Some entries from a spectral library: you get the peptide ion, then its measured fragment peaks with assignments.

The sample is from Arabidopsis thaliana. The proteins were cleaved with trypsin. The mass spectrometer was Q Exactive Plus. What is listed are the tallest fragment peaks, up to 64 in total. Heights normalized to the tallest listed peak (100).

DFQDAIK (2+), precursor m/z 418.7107
{60.045, 2.7}
{70.029, 2.7}
{70.066, 33.2}
{71.086, 10.3}
{72.081, 17.3}
{74.061, 5.3}
{84.045, 8.9} (imm(Q-17))
{84.081, 19.5} (imm(K-17))
{85.102, 7.1}
{86.097, 65.5} (imm(L/I))
{88.040, 22.0} (a1)
{89.060, 3.7}
{101.071, 13.4} (imm(Q))
{102.055, 6.9}
{110.072, 8.2}
{120.081, 58.7} (imm(F))
{129.102, 41.4} (y1-18)
{130.065, 3.2}
{130.086, 16.6} (y1-17)
{136.076, 38.4}
{143.081, 10.0}
{145.086, 3.6}
{147.113, 33.8} (y1)
{148.060, 3.3}
{149.023, 10.3}
{157.133, 3.4}
{173.129, 4.3}
{175.086, 10.9}
{175.119, 12.6}
{185.092, 2.8}
{189.087, 2.8}
{190.085, 3.3}
{191.084, 5.3}
{217.081, 3.0}
{217.099, 6.8}
{217.133, 4.7}
{235.108, 100.0} (a2)
{244.093, 5.3} (int. QD)
{245.093, 3.6} (b2-18)
{260.196, 8.7} (y2)
{263.102, 6.2} (b2)
{276.133, 2.8} (int. FQ)
{286.624, 3.6}
{297.119, 2.7}
{315.130, 14.3} (int. QDA)
{331.233, 8.5} (y3)
{344.684, 14.4}
{352.685, 3.0} (y6-17(2+))
{361.197, 3.0} (y6(2+))
{374.148, 3.0}
{383.189, 3.5}
{391.200, 3.2}
{410.203, 2.8}
{428.209, 3.7}
{446.261, 16.2} (y4)
{504.277, 7.2}
{506.286, 2.8}
{556.308, 8.6} (y5-18)
{557.293, 21.6} (y5-17)
{574.319, 25.5} (y5)
{591.309, 11.1}
{617.362, 4.8}
{688.362, 5.0}
{790.411, 3.3}
Confidence: very high

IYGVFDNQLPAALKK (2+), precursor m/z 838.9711
{120.081, 52.6} (imm(F))
{129.102, 52.9} (y1-18)
{130.065, 14.0}
{130.086, 10.3} (y1-17)
{136.076, 61.6} (imm(Y))
{147.113, 26.0} (y1)
{175.119, 28.5}
{183.112, 9.8}
{185.166, 10.0}
{200.140, 10.9}
{228.133, 12.4}
{229.095, 11.3}
{233.165, 12.7}
{234.125, 38.0}
{240.135, 10.0} (int. PAA)
{249.160, 66.8} (a2)
{258.110, 10.5}
{262.119, 30.1}
{275.208, 20.3} (y2)
{276.133, 9.8}
{277.156, 49.0} (b2)
{294.145, 17.1}
{312.155, 29.9}
{320.161, 17.2} (int. YGV)
{334.142, 11.0}
{334.177, 100.0} (b3)
{353.220, 11.2} (int. LPAA)
{388.292, 13.7} (y3)
{389.217, 11.7}
{390.177, 75.6}
{405.251, 31.3}
{411.225, 11.4}
{481.314, 16.6} (int. PAALK)
{489.246, 21.2}
{502.298, 11.8}
{555.249, 15.0}
{622.855, 16.5} (y11(2+))
{627.419, 97.7} (y6)
{631.345, 9.6}
{700.899, 16.8} (y13(2+))
{708.410, 11.2}
{740.506, 20.8} (y7)
{759.462, 32.0}
{782.429, 13.5} (y14(2+))
{782.936, 16.0} (y14(2+) iso1)
{810.392, 10.6}
{844.458, 12.9}
{868.561, 13.9} (y8)
{956.472, 9.9}
{957.005, 10.0}
{973.497, 27.8}
{974.488, 13.2}
{982.608, 30.0} (y9)
{983.627, 10.4}
{1088.518, 43.4}
{1097.638, 46.1} (y10)
{1187.592, 88.5}
{1244.706, 88.8} (y11)
{1246.666, 10.4}
{1247.655, 24.7}
{1286.663, 41.9}
{1343.755, 9.5} (y12)
{1400.802, 46.7} (y13)
{1415.749, 21.3}
Confidence: very high

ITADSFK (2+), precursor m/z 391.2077
{56.050, 1.3}
{57.071, 5.8}
{60.045, 2.7} (imm(S))
{69.071, 4.8}
{70.066, 2.7}
{71.086, 11.4}
{72.081, 8.4}
{74.061, 4.4} (imm(T))
{84.045, 2.1}
{84.081, 14.7} (imm(K-17))
{86.097, 100.0} (imm(L/I))
{101.108, 1.2} (imm(K))
{102.055, 1.1}
{105.034, 1.1}
{110.072, 2.8}
{120.081, 8.5} (imm(F))
{129.102, 11.3} (y1-18)
{130.086, 4.3} (y1-17)
{136.076, 5.0}
{142.110, 5.2}
{142.123, 4.9}
{147.113, 9.7} (y1)
{149.023, 47.0}
{152.107, 1.1}
{157.134, 1.4}
{159.113, 1.4}
{167.034, 8.6}
{169.134, 1.2}
{170.105, 1.3}
{171.149, 1.5}
{175.119, 2.3}
{187.108, 1.2}
{187.144, 13.9} (a2)
{189.087, 1.0}
{197.128, 1.5} (b2-18)
{207.113, 1.7} (int. SF-28)
{215.139, 5.1} (b2)
{217.082, 1.0}
{235.108, 1.0} (int. SF)
{244.166, 1.0}
{245.093, 3.1}
{248.160, 2.2}
{249.160, 1.5}
{274.103, 1.2} (int. ADS)
{288.119, 1.0} (int. TAD)
{294.181, 3.9} (y2)
{341.218, 1.3}
{375.151, 2.0} (int. TADS)
{381.213, 7.0} (y3)
{452.255, 1.3}
{496.238, 3.1} (y4)
{506.238, 1.7}
{567.277, 10.7} (y5)
{650.313, 1.1} (y6-18)
{668.326, 14.7} (y6)
Confidence: very high